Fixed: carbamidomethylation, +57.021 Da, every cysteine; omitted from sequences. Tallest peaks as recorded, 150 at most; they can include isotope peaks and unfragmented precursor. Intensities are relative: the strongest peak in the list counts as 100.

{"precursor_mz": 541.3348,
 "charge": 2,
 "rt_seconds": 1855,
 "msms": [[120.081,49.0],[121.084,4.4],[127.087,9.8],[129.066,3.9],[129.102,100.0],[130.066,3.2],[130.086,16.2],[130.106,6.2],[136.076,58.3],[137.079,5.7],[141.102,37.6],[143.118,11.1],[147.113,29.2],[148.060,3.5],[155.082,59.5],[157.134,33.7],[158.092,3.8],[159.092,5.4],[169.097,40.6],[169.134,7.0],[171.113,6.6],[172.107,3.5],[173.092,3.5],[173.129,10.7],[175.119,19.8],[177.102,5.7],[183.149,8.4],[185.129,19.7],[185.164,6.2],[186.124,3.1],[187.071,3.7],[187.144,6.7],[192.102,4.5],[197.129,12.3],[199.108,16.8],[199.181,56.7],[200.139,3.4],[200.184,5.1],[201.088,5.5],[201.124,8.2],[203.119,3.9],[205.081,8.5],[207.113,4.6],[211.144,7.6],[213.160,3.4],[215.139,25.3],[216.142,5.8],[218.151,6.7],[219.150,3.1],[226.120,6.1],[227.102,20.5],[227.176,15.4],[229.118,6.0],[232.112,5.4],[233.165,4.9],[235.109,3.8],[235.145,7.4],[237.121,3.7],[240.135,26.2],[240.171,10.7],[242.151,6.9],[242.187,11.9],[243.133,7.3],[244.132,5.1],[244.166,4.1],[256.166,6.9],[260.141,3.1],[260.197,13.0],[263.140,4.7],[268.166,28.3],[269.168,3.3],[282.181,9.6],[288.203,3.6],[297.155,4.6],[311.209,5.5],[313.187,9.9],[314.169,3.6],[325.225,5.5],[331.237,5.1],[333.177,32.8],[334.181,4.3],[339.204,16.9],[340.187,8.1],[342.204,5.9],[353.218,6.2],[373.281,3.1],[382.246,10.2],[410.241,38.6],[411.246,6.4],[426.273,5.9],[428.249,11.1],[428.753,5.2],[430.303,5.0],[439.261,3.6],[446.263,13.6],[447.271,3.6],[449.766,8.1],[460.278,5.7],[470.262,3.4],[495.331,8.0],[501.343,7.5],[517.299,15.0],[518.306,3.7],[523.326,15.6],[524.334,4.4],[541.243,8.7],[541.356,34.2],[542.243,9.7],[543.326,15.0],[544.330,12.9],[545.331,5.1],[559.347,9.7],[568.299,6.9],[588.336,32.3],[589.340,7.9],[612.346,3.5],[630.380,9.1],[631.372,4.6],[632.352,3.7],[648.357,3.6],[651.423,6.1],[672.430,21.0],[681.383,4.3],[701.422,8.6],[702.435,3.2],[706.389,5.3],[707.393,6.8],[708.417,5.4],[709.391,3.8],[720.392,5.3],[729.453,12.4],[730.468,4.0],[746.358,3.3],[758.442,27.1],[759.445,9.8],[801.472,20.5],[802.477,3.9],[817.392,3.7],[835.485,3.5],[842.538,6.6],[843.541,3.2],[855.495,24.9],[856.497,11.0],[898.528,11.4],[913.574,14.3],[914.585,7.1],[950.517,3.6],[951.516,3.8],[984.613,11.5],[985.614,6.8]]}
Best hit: PAALVEAGILK 99%
Modified residues: none | Elemental formula: C50H88N12O14 | Theoretical neutral mass: 1080.6543 Da | Intensity explained: 23% | Bond coverage: 10 of 10 | Cleavage: one end was not made by the enzyme
Ion assignments:
129.102	y1-H2O
130.086	y1-NH3
130.106	y1-H2O M+1
141.102	a2
147.113	y1
169.097	b2
240.135	b3
242.187	y2-H2O
260.197	y2
325.225	a4
353.218	b4
373.281	y3
430.303	y4
501.343	y5
630.380	y6
709.391	b8
729.453	y7
842.538	y8
843.541	y8 M+1
913.574	y9
914.585	y9 M+1
984.613	y10
985.614	y10 M+1

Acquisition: Protease used: trypsin. Mass spectrometer Q Exactive HF, fragmentation HCD.